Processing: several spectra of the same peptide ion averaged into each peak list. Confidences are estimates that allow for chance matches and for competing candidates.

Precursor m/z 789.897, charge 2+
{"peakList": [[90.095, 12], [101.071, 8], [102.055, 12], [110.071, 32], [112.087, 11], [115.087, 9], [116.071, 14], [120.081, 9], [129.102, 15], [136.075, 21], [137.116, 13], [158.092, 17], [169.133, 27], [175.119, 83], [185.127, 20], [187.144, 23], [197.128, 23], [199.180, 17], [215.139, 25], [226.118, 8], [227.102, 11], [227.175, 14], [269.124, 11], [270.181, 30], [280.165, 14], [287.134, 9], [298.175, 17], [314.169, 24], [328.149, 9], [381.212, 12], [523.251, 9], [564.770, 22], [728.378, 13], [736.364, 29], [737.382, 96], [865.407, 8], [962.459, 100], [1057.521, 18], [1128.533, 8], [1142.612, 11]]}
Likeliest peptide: LTLTM(+57.02)PETMSIER
Certainty: 90%
PTMs: carbamidomethylation on M5
Chemical formula: C66H115N17O23S2
Explained intensity: 40%
Residues the ladder does not order: L1-T2, L3-M5, T8-E12
Ion assignments: immonium E (102.055), immonium R-NH3 (112.087), y1-NH3 (158.092), y1 (175.119), a2 (187.144), b2-H2O (197.128), b2 (215.139), y2-NH3 (287.134), int(PET) (328.149), y6 (736.364), y7 (865.407), y8 (962.459)

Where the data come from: The sample comes from Escherichia coli. Frag. method: HCD.